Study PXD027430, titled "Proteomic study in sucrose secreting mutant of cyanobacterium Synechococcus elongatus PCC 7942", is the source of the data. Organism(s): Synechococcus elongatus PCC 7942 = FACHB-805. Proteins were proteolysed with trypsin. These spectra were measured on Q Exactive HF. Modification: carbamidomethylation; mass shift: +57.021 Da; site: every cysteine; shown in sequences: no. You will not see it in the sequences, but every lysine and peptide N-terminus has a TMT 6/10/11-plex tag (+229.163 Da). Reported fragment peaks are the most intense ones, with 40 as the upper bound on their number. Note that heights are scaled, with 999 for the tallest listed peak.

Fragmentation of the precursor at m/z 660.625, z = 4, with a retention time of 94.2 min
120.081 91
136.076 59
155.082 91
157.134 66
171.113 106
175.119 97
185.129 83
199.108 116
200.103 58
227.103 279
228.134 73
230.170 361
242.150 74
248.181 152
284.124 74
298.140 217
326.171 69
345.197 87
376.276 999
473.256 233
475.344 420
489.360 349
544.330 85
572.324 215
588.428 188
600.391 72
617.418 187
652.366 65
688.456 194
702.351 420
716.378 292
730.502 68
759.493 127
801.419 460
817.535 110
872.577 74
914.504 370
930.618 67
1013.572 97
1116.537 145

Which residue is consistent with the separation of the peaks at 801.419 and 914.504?
Peak-to-peak difference 113.085; matches leucine or isoleucine (L/I), residue mass 113.084.

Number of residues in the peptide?
The peptide has 21 residues.

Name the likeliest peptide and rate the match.
* IEDDVLVQADGPEVLSAALVK, probability 0.90

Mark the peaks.
y1 376.276; y2 475.344; y3 588.428; y5 730.502; y6 817.535; y7 930.618; b4 702.351; b5 801.419; b6 914.504; b7 1013.572; GP internal 155.082; AL-CO internal 157.134; AL internal 185.129; PE-CO internal 199.108; QA internal 200.103; PE internal 227.103; VQ internal 228.134; GPE internal 284.124; PEV internal 326.171; whole tag 230.170
Probable co-eluting peptide: DQVSGPTSDPEALGLALAAQLK, charge 4, m/z 660.62; its peaks: b2 473.256; y2 489.360; b3 572.324; y3 617.418; y4 688.456; b5 716.378; y5 759.493; y6 872.577; b9 1116.537